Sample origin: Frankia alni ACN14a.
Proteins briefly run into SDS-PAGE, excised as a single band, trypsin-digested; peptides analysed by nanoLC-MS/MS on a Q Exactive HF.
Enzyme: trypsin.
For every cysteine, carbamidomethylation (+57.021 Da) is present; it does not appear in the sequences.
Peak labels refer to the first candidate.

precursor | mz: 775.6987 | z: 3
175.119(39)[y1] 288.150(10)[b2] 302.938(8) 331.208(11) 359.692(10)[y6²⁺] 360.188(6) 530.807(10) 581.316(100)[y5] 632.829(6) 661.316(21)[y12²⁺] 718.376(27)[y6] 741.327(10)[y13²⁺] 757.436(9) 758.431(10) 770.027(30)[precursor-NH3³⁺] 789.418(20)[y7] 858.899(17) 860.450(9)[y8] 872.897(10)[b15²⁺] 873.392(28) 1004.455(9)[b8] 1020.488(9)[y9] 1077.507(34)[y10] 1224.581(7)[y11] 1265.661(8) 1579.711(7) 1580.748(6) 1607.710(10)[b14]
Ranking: {"RMPTKTECPFGCAAHPTAHR": "confident, 99%"}
Elemental formula: C97H153N33O28S3; Calculated monoisotopic mass: 2324.0725 Da; Mass error: +0.8 ppm; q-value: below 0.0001; Organism: Frankia alni; Neutral mass: 2324.074 Da